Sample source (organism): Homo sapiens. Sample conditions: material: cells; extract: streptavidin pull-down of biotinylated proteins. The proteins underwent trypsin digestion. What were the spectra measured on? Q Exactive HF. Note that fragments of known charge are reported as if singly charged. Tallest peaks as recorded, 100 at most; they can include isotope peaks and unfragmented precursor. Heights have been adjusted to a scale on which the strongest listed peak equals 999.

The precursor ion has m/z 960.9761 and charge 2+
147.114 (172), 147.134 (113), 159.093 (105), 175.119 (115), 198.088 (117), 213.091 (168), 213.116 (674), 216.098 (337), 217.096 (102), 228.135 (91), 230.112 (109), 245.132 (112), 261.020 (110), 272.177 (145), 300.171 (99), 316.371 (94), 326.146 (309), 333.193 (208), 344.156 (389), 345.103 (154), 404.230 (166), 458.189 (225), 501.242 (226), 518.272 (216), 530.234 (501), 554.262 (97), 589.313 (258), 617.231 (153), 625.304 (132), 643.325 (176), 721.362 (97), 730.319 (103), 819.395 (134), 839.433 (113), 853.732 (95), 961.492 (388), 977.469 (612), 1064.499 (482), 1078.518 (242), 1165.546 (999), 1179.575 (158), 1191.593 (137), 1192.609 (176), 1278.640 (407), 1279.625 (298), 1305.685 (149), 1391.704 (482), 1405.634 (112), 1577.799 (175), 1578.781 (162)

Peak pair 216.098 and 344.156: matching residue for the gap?
A residue mass of 128.059, that of glutamine (Q), matches the observed gap of 128.058.

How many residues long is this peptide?
Residues: 17.

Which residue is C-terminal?
Lysine (K)

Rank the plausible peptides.
NTQWLLTSGTTEANAWK [confident]

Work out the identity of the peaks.
y1 147.11
y2 333.19
y3 404.23
y4 518.27
y5 589.31
y7 819.40
y9 977.47
y10 1064.50
y11 1165.55
y12 1278.64
y13 1391.70
y14 1577.80
b2 216.10
b3 344.16
b4 530.23
b5 643.33
y4-NH3 501.24
b2-H2O 198.09
b3-H2O 326.15
b5-H2O 625.30
b7-H2O 839.43
int. TQ 230.11
int. WL-CO 272.18
int. WL 300.17
imm(W) 159.09

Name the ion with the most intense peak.
m/z 1165.546 is labelled y11, which refers to the last 11 residues (TSGTTEANAWK), charge 1+.

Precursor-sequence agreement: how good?
The expected m/z is 960.9761, making the error 0.0 ppm.

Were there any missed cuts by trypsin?
It has none.